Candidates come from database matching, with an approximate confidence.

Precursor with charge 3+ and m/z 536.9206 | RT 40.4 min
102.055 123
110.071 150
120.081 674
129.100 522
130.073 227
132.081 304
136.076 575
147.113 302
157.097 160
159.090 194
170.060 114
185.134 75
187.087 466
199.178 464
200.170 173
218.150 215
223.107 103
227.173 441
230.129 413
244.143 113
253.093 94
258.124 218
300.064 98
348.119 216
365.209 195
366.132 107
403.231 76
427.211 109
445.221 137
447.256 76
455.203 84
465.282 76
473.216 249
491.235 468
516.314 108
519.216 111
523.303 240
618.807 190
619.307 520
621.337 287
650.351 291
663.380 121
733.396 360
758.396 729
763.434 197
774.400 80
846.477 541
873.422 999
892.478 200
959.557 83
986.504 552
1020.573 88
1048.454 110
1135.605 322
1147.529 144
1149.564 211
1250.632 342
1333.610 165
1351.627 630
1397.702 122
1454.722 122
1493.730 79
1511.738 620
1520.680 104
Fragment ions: 621.34 (y(5)+), 758.40 (y(6)+ +H), 873.42 (y(7)+ +D), 986.50 (y(8)+ +I), 1149.56 (y(9)+ +Y), 618.81 (y(10)++ +S), 1351.63 (y(11)+ +D), 258.12 (b(2)+ +AW), 1333.61 (y(11)-H2O+), 1520.68 (y(12)-NH3+), 230.13 (a(2)+), 348.12 (DSY-H2O internal), 366.13 (DSY internal), 102.06 (imm E), 110.07 (imm H), 120.08 (imm F), 136.08 (imm Y), 159.09 (imm W)
Rank 1: AWDSYIDHEFVAR
Match confidence: 0.99
Alternatives: none found
PTMs: none
Molecular formula: C74H101N19O22
Calculated monoisotopic mass: 1607.7369 Da
Bonds covered: 7 of 12
Neutral mass: 1607.740 Da
Stretches of unproven order: A1-W2, E9-R13

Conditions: Cleaved with trypsin.